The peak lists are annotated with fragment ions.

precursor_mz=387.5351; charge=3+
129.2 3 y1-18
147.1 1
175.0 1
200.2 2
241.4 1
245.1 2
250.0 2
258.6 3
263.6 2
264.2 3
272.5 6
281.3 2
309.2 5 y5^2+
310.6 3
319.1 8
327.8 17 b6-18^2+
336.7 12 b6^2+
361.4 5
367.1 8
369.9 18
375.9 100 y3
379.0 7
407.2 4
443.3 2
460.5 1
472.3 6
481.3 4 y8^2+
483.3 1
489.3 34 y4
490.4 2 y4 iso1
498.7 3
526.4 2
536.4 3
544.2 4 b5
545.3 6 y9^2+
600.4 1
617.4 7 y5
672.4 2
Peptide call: AKDQTQINDK
How sure: 99%
PTMs: none; Formula: C47H81N15O19; Mass error: +0.1 ppm; Bonds covered: 5 of 9; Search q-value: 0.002; Taxon: Staphylococcus aureus; Peptide ends: one end was not made by the enzyme

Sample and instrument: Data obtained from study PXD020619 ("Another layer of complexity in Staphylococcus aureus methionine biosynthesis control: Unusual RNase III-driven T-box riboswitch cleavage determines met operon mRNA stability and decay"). Sample from Staphylococcus aureus subsp. aureus str. Newman. Recorded for this sample: strain: Newman; material: cells; medium: chemically defined medium without methionine; treatment: methionine addition after methionine deprivation; dose: 10 mM methionine. Protein digestion was performed with trypsin. MS2 resolution: low (0.5 m/z tolerance).